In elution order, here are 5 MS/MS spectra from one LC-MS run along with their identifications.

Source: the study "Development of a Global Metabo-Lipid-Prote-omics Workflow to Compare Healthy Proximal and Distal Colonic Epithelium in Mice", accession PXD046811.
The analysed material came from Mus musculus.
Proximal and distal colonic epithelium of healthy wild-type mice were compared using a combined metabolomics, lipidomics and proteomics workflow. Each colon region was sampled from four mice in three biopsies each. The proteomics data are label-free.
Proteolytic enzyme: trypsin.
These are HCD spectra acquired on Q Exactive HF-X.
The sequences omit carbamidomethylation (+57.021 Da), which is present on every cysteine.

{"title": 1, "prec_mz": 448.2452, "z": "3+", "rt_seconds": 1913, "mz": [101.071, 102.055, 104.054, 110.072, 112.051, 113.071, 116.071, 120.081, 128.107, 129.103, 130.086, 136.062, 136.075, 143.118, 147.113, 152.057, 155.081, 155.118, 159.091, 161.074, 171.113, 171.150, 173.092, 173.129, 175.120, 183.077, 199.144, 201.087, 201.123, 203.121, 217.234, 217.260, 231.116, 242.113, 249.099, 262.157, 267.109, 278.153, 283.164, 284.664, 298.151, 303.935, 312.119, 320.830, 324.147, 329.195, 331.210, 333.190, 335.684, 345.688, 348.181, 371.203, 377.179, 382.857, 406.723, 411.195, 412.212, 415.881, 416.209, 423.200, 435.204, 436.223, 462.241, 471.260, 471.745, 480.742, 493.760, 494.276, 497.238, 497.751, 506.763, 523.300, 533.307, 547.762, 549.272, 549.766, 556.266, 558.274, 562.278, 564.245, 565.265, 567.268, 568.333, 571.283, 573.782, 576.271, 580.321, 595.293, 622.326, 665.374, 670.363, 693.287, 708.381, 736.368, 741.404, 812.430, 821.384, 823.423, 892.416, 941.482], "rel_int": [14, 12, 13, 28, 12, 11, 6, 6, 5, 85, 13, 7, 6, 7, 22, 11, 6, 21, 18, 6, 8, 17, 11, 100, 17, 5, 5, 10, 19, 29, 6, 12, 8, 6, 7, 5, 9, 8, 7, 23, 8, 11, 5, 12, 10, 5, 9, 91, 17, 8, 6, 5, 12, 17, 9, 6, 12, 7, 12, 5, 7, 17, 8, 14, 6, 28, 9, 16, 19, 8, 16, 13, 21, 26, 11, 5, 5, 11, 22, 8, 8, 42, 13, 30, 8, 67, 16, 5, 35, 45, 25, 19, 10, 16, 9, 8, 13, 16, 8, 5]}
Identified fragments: 102.055 (Imm-E), 104.054 (Imm-M), 110.072 (Imm-H), 129.103 (y1-18), 130.086 (y1-17), 147.113 (y1), 278.153 (y2), 436.223 (y4), 493.760 (y9^2), 494.276 (b4), 549.272 (y10-18^2), 549.766 (y10-17^2), 622.326 (y6), 736.368 (y7)
Peptide: VKEHINSVSAMK (90%)

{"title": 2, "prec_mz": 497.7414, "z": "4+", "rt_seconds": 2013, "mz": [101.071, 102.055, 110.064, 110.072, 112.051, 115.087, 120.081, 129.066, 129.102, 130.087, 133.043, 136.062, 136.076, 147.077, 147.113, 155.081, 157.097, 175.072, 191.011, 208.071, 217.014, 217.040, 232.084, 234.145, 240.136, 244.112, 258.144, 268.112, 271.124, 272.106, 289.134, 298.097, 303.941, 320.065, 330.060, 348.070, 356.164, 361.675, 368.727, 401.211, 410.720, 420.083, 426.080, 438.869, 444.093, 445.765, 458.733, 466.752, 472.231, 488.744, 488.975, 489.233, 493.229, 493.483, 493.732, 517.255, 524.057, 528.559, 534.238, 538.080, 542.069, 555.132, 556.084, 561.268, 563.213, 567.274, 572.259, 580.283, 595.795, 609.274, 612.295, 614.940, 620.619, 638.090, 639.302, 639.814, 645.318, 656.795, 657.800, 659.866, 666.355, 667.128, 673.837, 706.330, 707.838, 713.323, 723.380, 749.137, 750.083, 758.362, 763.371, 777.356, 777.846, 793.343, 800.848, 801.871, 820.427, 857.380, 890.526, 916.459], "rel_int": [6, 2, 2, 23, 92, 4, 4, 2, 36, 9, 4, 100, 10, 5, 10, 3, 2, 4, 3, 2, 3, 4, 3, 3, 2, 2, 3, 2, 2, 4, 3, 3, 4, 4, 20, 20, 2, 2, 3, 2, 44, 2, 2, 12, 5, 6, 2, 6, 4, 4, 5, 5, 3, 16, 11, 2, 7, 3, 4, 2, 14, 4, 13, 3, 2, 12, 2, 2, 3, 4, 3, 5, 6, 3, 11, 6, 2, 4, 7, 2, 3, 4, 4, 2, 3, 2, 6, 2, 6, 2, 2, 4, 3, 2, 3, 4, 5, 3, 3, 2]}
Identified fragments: 101.071 (Imm-Q), 102.055 (Imm-E), 110.072 (Imm-H), 129.102 (y1-18), 130.087 (y1-17), 133.043 (Imm-C(cam)), 136.062 (b2-18^2), 147.113 (y1), 258.144 (y2-17), 271.124 (b2-18), 272.106 (b2-17), 289.134 (b2), 356.164 (b6^2), 401.211 (y6-18^2), 466.752 (y7^2), 472.231 (y11^3), 493.229 (parent-18^4), 493.483 (parent-17^4), 493.732 (parent-17^4+i), 534.238 (b13^3), 567.274 (y14^3), 595.795 (y9^2), 620.619 (y15^3), 639.302 (y10^2), 707.838 (y11^2), 758.362 (y12^2), 800.848 (b13^2), 801.871 (y13^2), 857.380 (b14^2)
Peptide: KCPSTHSEELRDCIQK (99%)

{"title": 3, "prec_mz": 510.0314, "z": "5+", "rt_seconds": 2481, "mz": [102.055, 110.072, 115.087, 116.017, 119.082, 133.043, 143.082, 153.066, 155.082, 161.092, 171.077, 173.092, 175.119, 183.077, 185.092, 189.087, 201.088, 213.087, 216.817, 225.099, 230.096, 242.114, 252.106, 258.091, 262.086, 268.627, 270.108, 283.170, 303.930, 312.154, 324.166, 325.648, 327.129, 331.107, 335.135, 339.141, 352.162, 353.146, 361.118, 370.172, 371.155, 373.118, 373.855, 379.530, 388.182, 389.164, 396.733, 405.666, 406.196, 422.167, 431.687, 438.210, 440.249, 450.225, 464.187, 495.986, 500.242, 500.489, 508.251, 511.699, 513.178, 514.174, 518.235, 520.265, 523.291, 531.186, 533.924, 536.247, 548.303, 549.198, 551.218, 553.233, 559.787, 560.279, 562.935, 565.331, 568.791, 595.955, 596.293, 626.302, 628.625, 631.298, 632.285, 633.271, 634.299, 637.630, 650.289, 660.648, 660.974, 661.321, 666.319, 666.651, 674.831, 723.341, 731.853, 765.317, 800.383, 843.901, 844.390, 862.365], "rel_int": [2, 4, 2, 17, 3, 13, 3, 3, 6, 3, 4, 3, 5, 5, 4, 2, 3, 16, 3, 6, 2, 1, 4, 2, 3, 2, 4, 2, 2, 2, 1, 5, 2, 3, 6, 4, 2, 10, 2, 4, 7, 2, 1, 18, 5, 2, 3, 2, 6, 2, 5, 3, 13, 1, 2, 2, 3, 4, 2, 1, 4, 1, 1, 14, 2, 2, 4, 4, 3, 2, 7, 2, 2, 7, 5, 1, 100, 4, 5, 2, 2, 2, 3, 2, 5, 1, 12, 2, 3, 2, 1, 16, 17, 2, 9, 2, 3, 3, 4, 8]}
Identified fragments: 102.055 (a1), 110.072 (Imm-H), 133.043 (Imm-C(cam)), 161.092 (internal-ST-28), 171.077 (internal-ST-18), 173.092 (a2), 175.119 (y1), 183.077 (b2-18), 185.092 (internal-PD-28), 189.087 (internal-ST), 201.088 (b2), 213.087 (internal-PD), 225.099 (internal-SH), 230.096 (internal-CP-28), 258.091 (internal-CP), 262.086 (internal-TC), 270.108 (b3-18), 283.170 (y4^2), 312.154 (internal-PDV), 324.166 (internal-VSH), 327.129 (internal-NPD), 339.141 (internal-SHN), 371.155 (b4-18), 373.118 (internal-CPD), 379.530 (y9^3), 389.164 (b4), 396.733 (y6^2), 438.210 (internal-VSHN), 440.249 (y7^2), 450.225 (y11^3), 464.187 (internal-HNPD), 520.265 (y8^2), 531.186 (b5-18), 533.924 (y13^3), 536.247 (internal-PDVSH), 548.303 (y4-17), 549.198 (b5), 559.787 (y9-18^2), 560.279 (y9-17^2), 562.935 (y14^3), 565.331 (y4), 568.791 (y9^2), 595.955 (y15^3), 596.293 (y15^3+i), 626.302 (y10^2), 634.299 (y16^3), 650.289 (internal-PDVSHN), 666.319 (y11-17^2), 666.651 (y17^3), 674.831 (y11^2), 723.341 (y12-17^2), 731.853 (y12^2), 800.383 (y13^2), 843.901 (y14^2)
Peptide: EASTCPDVSHNPDPCSLNPHRR (99%)

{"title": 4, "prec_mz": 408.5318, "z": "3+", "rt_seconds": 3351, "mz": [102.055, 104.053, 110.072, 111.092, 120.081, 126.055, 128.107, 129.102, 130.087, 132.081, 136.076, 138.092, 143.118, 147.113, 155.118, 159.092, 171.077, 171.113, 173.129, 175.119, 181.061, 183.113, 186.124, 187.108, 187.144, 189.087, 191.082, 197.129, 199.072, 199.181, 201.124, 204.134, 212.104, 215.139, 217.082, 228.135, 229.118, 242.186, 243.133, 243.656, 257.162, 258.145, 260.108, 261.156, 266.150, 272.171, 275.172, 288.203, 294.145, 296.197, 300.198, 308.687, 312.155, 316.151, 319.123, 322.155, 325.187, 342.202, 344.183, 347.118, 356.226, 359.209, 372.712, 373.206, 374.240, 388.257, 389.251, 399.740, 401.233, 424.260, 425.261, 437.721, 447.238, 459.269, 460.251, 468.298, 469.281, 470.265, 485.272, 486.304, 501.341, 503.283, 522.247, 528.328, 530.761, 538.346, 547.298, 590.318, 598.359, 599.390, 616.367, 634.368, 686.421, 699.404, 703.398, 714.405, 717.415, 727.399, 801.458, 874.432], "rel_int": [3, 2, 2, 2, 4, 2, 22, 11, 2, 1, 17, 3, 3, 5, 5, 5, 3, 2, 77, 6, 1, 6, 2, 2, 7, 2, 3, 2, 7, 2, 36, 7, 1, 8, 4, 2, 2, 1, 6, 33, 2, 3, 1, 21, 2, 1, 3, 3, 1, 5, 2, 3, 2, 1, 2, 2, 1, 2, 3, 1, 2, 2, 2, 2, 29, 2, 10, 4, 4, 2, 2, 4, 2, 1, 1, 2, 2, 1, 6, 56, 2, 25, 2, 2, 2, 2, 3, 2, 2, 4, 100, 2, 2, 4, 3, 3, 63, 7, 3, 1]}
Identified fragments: 129.102 (y1-18), 130.087 (y1-17), 136.076 (Imm-Y), 147.113 (y1), 159.092 (Imm-W), 322.155 (a2), 437.721 (y6^2), 522.247 (y7-17^2), 528.328 (y4), 530.761 (y7^2), 714.405 (y5), 874.432 (y6)
Peptide: YWCWQRPK (90%)

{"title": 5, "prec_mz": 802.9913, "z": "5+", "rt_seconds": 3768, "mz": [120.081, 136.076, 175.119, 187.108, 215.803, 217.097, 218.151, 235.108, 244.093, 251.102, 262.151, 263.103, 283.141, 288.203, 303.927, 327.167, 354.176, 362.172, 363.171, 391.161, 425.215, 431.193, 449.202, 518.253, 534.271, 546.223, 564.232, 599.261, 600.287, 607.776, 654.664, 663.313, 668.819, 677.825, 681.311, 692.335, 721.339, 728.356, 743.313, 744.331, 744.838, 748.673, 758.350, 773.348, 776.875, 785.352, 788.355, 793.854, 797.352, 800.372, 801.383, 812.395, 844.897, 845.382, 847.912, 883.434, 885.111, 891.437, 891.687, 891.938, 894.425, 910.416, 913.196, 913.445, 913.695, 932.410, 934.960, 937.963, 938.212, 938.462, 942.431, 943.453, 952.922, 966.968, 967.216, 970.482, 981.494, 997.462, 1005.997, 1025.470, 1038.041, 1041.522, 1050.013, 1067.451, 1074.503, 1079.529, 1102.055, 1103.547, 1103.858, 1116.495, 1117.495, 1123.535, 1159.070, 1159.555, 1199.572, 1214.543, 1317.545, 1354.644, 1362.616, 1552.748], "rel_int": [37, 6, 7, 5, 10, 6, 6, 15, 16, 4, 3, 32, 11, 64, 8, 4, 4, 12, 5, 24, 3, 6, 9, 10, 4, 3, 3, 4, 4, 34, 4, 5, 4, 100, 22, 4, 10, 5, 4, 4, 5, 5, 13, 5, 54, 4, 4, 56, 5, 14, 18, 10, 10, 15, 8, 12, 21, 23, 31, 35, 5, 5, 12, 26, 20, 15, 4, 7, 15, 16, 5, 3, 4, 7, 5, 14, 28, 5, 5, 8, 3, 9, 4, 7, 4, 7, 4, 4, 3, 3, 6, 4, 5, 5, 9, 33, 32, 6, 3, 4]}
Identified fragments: 120.081 (Imm-F), 218.151 (y2), 235.108 (a2), 263.103 (b2), 283.141 (internal-PGQ), 327.167 (internal-PSAA), 354.176 (internal-APGQ), 362.172 (b3), 431.193 (b4-18), 449.202 (b4), 518.253 (y15^3), 600.287 (y11^2), 654.664 (y20^3), 758.350 (y7), 776.875 (y15^2), 812.395 (y16^2), 847.912 (y17^2), 883.434 (y18^2), 885.111 (y27^3), 970.482 (b30^3), 981.494 (y20^2), 1025.470 (b20^2), 1038.041 (y21^2), 1079.529 (y32^3), 1102.055 (y23^2), 1123.535 (b22^2), 1159.070 (b23^2), 1199.572 (y11), 1552.748 (y15)
Peptide: FDVSPSAAPENKDPSEHGALPVAAAPGQAPDKTPGCPEAK (90%)
Likely also present: YSPSEAGLHEMDIR [z=2] - 175.119 (y1), 251.102 (b2), 288.203 (y2), 534.271 (y4), 564.232 (b5), 663.313 (y5), 800.372 (y6), 942.431 (b9), 1041.522 (y9), 1317.545 (b12), 1354.644 (y12)